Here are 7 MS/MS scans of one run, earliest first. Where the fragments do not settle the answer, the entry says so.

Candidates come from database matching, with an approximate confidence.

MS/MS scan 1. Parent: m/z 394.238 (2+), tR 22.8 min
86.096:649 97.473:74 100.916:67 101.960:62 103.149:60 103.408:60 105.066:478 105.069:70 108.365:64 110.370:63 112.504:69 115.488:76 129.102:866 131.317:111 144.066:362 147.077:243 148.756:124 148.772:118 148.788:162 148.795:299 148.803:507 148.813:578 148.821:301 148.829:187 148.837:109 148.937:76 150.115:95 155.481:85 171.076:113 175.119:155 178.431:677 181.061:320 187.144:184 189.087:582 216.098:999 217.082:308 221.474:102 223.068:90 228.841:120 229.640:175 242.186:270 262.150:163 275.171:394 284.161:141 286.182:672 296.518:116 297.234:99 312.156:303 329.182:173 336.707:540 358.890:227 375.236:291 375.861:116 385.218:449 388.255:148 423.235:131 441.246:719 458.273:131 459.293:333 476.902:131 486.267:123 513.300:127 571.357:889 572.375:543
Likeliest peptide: no confident match

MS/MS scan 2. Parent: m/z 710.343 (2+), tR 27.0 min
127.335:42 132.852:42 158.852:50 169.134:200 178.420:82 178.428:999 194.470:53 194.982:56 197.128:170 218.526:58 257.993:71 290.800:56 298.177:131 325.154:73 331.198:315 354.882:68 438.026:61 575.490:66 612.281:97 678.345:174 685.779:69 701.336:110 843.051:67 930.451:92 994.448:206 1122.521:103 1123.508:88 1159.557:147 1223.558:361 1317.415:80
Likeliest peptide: PVTQGM(+15.99)ETTQPSK
Assignment confidence: 0.75
Next best: other - 0.25
Peak identities: a2 (169.134), b2 (197.128), b3 (298.177), y3 (331.198), y11++ (612.281), precursor-CH4SO++ (678.345), precursor-H2O++ (701.336), y9-CH4SO (930.451), y9 (994.448), y10 (1122.521), y11-CH4SO (1159.557), y11 (1223.558)

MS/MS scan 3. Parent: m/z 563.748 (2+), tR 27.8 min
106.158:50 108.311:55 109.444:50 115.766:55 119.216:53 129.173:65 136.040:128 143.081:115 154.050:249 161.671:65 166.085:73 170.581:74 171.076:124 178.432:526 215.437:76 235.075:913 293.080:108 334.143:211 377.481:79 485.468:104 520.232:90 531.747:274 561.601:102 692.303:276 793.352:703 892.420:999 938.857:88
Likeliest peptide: SM(+15.99)VTEDLC(+57.02)R
Assignment confidence: 0.99
Peak identities: b2-CH4SO (171.076), b2 (235.075), b3 (334.143), y8++ (520.232), precursor-CH4SO++ (531.747), y5 (692.303), y6 (793.352), y7 (892.420)

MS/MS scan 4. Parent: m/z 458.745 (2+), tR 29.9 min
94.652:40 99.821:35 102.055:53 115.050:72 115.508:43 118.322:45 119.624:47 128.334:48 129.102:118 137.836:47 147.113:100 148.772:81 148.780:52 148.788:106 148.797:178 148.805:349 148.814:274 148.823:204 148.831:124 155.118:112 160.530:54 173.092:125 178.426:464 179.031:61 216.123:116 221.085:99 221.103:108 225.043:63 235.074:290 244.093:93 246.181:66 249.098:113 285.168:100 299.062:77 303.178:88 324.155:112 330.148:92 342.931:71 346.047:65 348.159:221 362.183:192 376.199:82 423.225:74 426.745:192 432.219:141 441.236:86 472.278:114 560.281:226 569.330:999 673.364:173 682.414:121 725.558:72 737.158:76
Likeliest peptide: M(+15.99)SIPPEVK
Assignment confidence: 0.99
Peak identities: imm(E) (102.055), y1-H2O (129.102), y1 (147.113), b2 (235.074), y2 (246.181), y5++ (285.168), PPE internal (324.155), b3-H2O (330.148), b3 (348.159), PPEV internal (423.225), precursor-CH4SO++ (426.745), y4 (472.278), y5 (569.330), y6 (682.414)

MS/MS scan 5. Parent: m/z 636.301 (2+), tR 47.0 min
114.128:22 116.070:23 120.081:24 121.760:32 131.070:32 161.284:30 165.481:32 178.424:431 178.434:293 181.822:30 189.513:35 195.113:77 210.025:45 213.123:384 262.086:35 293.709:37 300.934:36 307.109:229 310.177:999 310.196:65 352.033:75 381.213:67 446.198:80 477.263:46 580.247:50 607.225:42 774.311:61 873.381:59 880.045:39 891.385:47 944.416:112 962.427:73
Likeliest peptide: C(+57.02)SGTEASVVAPPP
Assignment confidence: 0.90
Peak identities: y1 (116.070), y2-H2O (195.113), y2 (213.123), y3 (310.177), y4 (381.213), b8-H2O (774.311), b9-H2O (873.381), b9 (891.385), b10-H2O (944.416), b10 (962.427)

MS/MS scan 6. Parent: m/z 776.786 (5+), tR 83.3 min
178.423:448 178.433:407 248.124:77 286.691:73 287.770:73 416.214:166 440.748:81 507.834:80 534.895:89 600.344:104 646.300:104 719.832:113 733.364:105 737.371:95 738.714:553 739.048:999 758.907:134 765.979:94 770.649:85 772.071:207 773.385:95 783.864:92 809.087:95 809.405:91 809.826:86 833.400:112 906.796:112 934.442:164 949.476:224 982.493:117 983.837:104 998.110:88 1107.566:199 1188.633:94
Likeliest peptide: SSNNPHSPIVEEFQVPYNKLQVIFKSDFSNEER as its M+1 isotope
Assignment confidence: 0.60
Next best: other - 0.40
Peak identities: b12++ (646.300), b13++ (719.832), y18+++ (738.714), y18+++ M+1 (739.048), b14++ (783.864), b15++ (833.400), b9 (934.442), y23+++ (949.476), y24+++ (982.493), y18++ (1107.566)

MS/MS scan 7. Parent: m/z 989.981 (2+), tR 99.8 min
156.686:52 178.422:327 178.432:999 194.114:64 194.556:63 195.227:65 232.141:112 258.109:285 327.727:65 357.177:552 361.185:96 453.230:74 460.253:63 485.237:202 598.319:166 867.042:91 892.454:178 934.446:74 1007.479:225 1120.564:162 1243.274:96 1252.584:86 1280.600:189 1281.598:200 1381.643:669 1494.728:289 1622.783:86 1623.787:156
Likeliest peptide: (+43.01)-DVVQITC(+57.02)LDGFEVVEGR
Assignment confidence: 0.90
Peak identities: y2 (232.141), b2 (258.109), b3 (357.177), y3 (361.185), y4 (460.253), b4 (485.237), b5 (598.319), y8 (892.454), y9 (1007.479), y10 (1120.564), y11 (1280.600), y11 M+1 (1281.598), y12 (1381.643), y13 (1494.728), y14 (1622.783), y14 M+1 (1623.787)

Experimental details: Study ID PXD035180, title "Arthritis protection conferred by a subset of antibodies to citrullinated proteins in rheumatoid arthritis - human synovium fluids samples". The biological material was derived from Homo sapiens. Recorded for this sample: material: synovial fluid, immunoprecipitated; clinical group: rheumatoid arthritis. Protease for the digest: trypsin. Instrument: Orbitrap Fusion Lumos, HCD.